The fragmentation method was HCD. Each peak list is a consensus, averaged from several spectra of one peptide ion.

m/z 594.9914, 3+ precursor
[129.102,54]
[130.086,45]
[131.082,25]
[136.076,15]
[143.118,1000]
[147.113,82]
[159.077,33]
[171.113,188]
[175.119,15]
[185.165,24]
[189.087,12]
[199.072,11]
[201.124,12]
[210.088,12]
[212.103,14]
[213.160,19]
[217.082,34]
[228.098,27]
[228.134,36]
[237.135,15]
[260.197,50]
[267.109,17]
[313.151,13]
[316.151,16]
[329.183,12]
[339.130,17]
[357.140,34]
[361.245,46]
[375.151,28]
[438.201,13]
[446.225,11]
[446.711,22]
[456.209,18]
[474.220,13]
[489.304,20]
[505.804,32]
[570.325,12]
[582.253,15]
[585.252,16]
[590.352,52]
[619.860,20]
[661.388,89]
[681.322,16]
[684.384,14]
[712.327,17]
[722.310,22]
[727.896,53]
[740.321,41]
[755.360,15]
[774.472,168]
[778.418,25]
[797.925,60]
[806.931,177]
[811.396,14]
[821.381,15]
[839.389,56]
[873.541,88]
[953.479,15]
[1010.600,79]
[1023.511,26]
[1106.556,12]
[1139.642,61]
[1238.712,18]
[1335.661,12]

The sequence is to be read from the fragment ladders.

Precursor neutral mass is 1781.952 Da (m/z 594.9914, charge state 3+).

y ladder, read from the C-terminal end, beginning with water plus a proton (19.018):
y1 147.113: +128.095 = K
y2 260.197: +113.084 = L/I
y3 361.245: +101.048 = T
y4 489.304: +128.059 = Q
y5 590.352: +101.048 = T
y6 661.388: +71.036 = A
y7 774.472: +113.084 = L/I
y8 873.541: +99.069 = V
y9 1010.600: +137.059 = H
y10 1139.642: +129.042 = E
y11 1238.712: +99.070 = V
Step from the final y ion to the whole peptide (MH+): 544.25 = an unassigned stretch

b series, N-terminal residue first, counted from a proton (1.007):
b2 171.113: +170.106 = perhaps A + V, or G + L/I (order unknown)
b3 228.134: +57.021 = G
b4 329.183: +101.049 = T

Across the two ladders, b 329.183 to the complement of y 1238.712: 216.07 = perhaps D + T, or E + S (order unknown)

Together the steps give (170.106 Da)GT(216.07 Da)VEHVLATQTLK, with each open stretch written as its mass. L is written for L/I.

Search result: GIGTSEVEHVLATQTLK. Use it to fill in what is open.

170.106: GI, 170.106 by calculation
216.07: SE, 216.075 by calculation
Calculated mass 1781.952 Da; observed 1781.952 Da.

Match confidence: 99%
Ion assignments:
| m/z | ion |
|---|---|
| 129.102 | y1-H2O |
| 130.086 | y1-NH3 |
| 131.082 | internal GT-CO |
| 143.118 | a2 |
| 147.113 | y1 |
| 159.077 | internal GT |
| 171.113 | b2 |
| 185.165 | internal VL-CO |
| 189.087 | internal TS |
| 199.072 | internal SE-H2O |
| 213.160 | internal VL |
| 217.082 | internal SE |
| 228.134 | b3 |
| 237.135 | internal HV |
| 260.197 | y2 |
| 267.109 | internal EH |
| 316.151 | internal SEV |
| 329.183 | b4 |
| 361.245 | y3 |
| 375.151 | internal GTSE |
| 446.711 | b9-H2O^2 |
| 489.304 | y4 |
| 505.804 | y9^2 |
| 570.325 | y10^2 |
| 590.352 | y5 |
| 619.860 | y11^2 |
| 661.388 | y6 |
| 684.384 | y12^2 |
| 727.896 | y13^2 |
| 755.360 | b8-H2O |
| 774.472 | y7 |
| 778.418 | y14^2 |
| 797.925 | y15-H2O^2 |
| 806.931 | y15^2 |
| 873.541 | y8 |
| 1010.600 | y9 |
| 1139.642 | y10 |
| 1238.712 | y11 |